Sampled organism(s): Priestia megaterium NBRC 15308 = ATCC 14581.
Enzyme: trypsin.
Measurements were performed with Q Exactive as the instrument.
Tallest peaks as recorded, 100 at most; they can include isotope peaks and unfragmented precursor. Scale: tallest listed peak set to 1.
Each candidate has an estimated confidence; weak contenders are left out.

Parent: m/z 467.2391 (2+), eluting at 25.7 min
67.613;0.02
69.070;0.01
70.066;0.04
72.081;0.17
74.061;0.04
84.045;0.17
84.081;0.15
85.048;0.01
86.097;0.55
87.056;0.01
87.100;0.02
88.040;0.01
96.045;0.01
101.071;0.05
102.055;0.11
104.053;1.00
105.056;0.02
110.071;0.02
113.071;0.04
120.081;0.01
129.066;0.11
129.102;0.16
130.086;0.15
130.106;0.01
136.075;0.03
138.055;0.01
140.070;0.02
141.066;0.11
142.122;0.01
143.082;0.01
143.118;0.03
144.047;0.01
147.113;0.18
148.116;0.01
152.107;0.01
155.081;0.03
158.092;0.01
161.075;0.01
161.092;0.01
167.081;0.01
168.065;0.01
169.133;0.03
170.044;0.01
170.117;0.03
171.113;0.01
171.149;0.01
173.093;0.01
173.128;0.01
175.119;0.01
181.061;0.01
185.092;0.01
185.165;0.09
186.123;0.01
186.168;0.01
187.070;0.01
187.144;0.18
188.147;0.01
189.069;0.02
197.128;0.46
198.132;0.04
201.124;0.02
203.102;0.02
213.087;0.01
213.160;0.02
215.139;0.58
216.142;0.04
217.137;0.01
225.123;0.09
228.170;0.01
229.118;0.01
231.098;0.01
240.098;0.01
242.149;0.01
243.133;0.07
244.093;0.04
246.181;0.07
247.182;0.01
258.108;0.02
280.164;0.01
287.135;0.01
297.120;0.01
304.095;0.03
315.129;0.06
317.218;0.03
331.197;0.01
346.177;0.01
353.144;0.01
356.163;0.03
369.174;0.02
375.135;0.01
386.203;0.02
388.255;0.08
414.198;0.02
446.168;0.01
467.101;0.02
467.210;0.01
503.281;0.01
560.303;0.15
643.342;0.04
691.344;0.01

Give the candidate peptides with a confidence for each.
- ELMGDAAVK, 99%

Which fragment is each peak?
104.053 = immonium M, 215.139 = a2, 86.097 = immonium L/I, 147.113 = y1, 72.081 = immonium V, 84.045 = immonium E-H2O, 129.102 = y1-H2O, 84.081 = immonium K-NH3, 560.303 = y6, 130.086 = y1-NH3, 102.055 = a1, 225.123 = b2-H2O, 388.255 = y4, 243.133 = b2, 246.181 = y2, 315.129 = int GDAA, 216.142 = a2 isotope, 244.093 = int GDA, 304.095 = int MGD, 356.163 = b3-H2O, 143.118 = int AV-CO, 317.218 = y3, 105.056 = immonium M isotope, 189.069 = int MG, 87.100 = immonium L/I isotope, 258.108 = int DAA, 143.082 = int AA, 691.344 = y7, 242.149 = int AAV, 503.281 = y5, 228.170 = y2-H2O, 148.116 = y1 isotope, 187.070 = int DA, 85.048 = immonium E-H2O isotope, 161.075 = int MG-CO, 375.135 = int MGDA, 346.177 = y7^2+, 247.182 = y2 isotope, 171.113 = int AV, 88.040 = immonium D, 130.106 = y1-H2O isotope